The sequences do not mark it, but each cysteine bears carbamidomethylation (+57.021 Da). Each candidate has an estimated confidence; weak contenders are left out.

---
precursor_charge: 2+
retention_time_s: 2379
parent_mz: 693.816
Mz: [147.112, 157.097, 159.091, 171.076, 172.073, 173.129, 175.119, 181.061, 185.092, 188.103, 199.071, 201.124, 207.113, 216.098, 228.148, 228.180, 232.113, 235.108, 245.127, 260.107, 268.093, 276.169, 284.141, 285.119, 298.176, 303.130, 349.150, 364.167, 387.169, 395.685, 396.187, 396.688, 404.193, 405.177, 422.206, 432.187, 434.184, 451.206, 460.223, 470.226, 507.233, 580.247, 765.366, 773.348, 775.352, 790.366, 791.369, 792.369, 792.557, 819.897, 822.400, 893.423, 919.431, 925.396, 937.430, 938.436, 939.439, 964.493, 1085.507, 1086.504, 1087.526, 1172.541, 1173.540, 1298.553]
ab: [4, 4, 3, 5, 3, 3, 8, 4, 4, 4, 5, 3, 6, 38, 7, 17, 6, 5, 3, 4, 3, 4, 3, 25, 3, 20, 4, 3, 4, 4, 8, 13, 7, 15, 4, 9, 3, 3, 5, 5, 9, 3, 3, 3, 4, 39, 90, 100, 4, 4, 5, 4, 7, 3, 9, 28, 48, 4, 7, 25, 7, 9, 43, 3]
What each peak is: 175.119 [y1 +R]; 276.169 [y2 +T]; 507.233 [y4 +CA]; 790.366 [y6 +PW]; 395.685 [y6++]; 937.430 [y7 +F]; 216.098 [b2 +TN]; 303.130 [b3 +S]; 773.348 [y6-NH3]; 387.169 [y6-NH3++]; 919.431 [y7-H2O]; 199.071 [b2-NH3]; 285.119 [b3-H2O]; 432.187 [b4-H2O]; 580.247 [b5-NH3]; 188.103 [a2]; 349.150 [int(NSF)]; 159.091 [Imm-W]
Possible identities:
#1 TNSFFPWCATR (prob. 0.99)
Modifications: only the fixed ones
Elemental formula: C63H87N17O17S
Calculated mass: 1385.6187 Da
Backbone bonds with an ion: 7 of 10
Protein: Epididymal sperm-binding protein 1 (ELSPBP1, A0A9L0SM97)
Protein's organism: Equus caballus
Residues the ladder does not order: T1-N2, P6-W7, C8-A9

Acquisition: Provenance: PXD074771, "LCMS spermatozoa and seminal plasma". Origin (species): Equus caballus. Conditions of this sample: material: spermatozoa (semen pellet). Peptides were generated by digestion with trypsin. These are HCD spectra acquired on Q Exactive HF.